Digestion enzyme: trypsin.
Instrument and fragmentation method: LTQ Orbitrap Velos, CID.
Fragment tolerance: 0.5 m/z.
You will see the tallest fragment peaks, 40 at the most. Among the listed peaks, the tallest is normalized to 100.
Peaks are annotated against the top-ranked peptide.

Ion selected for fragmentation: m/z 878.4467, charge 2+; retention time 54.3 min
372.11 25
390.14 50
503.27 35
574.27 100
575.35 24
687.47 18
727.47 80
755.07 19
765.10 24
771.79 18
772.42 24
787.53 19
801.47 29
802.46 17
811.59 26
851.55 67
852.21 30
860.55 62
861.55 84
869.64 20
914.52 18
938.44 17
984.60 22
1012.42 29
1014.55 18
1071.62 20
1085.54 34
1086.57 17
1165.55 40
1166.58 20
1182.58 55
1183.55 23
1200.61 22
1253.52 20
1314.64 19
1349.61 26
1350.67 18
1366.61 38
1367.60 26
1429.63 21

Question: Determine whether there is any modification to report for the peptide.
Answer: None to report.

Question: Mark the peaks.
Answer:
  372.11 y3-H2O
  390.14 y3
  503.27 y4
  574.27 y5
  575.35 y5 isotope
  687.47 y6
  771.79 y14^2
  801.47 y7
  802.46 y7 isotope
  869.64 p-H2O^2
  914.52 y8
  938.44 b9-NH3
  1085.54 y10
  1086.57 y10 isotope
  1165.55 b11-NH3
  1166.58 b11-NH3 isotope
  1182.58 b11
  1200.61 y11
  1253.52 b12
  1314.64 y12
  1349.61 b13-NH3
  1350.67 b13-NH3 isotope
  1366.61 b13
  1367.60 b13 isotope
  1429.63 y13

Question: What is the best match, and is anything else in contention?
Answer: VNIDNDGNLNIAIENK (near certain, 99%)

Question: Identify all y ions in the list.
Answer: y3, y4, y5, y6, y7, y8, y10, y11, y12, y13 and y14.

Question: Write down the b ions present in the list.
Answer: b11, b12 and b13.

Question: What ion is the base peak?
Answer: The ion y5 accounts for m/z 574.27: the last 5 residues (AIENK), charge 1+.